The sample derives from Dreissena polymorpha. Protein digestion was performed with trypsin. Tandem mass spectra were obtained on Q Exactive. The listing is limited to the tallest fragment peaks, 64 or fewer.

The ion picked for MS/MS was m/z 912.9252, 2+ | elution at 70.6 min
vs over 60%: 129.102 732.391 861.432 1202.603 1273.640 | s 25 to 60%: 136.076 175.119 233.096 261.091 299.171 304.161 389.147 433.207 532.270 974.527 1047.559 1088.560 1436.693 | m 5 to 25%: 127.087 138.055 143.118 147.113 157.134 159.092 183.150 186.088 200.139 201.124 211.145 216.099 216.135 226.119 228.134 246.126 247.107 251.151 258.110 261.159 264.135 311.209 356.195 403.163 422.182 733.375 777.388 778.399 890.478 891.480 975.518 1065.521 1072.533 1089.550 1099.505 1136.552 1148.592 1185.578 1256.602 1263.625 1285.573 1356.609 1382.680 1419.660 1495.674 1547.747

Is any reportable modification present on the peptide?
No, none.

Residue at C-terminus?
R = arginine.

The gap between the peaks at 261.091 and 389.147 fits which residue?
With a residue mass of 128.059, glutamine (Q) matches the gap of 128.056.

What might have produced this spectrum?
1. MEQYANNLESLVEER: 99%

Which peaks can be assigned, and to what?
Imm-Y = 136.076 | y1 = 175.119 | internal AN = 186.088 | internal NL-CO = 200.139 | internal SL = 201.124 | internal NL = 228.134 | a2 = 233.096 | internal EQ = 258.110 | b2 = 261.091 | y2 = 304.161 | b3 = 389.147 | y3 = 433.207 | y4 = 532.270 | y6 = 732.391 | y7 = 861.432 | y8 = 974.527 | y9 = 1088.560 | y10-NH3 = 1185.578 | y10 = 1202.603 | y11-NH3 = 1256.602 | y11 = 1273.640 | y12-NH3 = 1419.660 | y12 = 1436.693 | y13-NH3 = 1547.747

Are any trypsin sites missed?
No missed cleavages.

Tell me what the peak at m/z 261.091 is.
What appears at m/z 261.091 is b2, namely the first 2 residues (ME), charge 1+.

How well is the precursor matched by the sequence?
Theory gives m/z 912.9253; the error is then -0.1 ppm.

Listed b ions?
b2 and b3.